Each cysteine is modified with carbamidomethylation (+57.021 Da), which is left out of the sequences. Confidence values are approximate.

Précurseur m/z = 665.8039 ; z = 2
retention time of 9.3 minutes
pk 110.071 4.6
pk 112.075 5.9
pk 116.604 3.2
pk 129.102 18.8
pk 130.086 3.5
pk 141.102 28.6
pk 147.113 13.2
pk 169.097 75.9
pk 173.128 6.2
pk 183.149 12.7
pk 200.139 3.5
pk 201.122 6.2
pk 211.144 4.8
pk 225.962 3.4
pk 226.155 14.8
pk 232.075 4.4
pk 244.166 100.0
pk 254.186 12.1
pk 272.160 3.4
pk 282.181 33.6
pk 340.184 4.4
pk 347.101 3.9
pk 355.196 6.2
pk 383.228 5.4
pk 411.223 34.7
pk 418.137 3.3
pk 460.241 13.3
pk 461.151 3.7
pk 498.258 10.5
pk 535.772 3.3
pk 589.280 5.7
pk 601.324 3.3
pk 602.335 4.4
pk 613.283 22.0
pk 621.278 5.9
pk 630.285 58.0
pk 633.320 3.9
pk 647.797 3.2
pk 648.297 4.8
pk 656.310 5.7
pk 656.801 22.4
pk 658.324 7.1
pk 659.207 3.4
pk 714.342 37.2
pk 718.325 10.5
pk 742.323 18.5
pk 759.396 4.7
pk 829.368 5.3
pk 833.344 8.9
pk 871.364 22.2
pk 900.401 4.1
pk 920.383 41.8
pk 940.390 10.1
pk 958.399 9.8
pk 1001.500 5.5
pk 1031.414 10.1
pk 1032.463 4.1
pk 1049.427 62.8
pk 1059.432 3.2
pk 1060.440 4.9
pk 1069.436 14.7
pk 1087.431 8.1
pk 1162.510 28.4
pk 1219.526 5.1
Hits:
- APIESEDSEPEK (favoured)
- APIESEDSEEPK (outside chance)
Precursor neutral mass: 1329.593 Da
Annotated peaks (best match): 169.097 [b2] | 1049.427 [y9] | 630.285 [y11^2] | 920.383 [y8] | 411.223 [b4] | 282.181 [b3] | 141.102 [a2] | 1162.510 [y10] | 656.801 [p-H2O^2] | 129.102 [y1-H2O] | 742.323 [b7] | 147.113 [y1] | 183.149 [int(PI-CO)] | 254.186 [a3] | 498.258 [b5] | 940.390 [b9-H2O] | 1031.414 [y9-H2O] | 958.399 [b9] | 833.344 [y7] | 355.196 [y3-H2O] | 621.278 [y11-H2O^2] | 589.280 [y5] | 383.228 [a4] | 211.144 [int(PI)] | 340.184 [int(PIE)] | 461.151 [int(ESED)] | 130.086 [y1-NH3]

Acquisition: The biological material was derived from Scophthalmus maximus. The sample: material: liver lipid droplets; time: 48 hours post-injection; treatment: PBS injection (control). The proteins underwent trypsin digestion. Fragmentation by HCD; spectra measured on Q Exactive HF.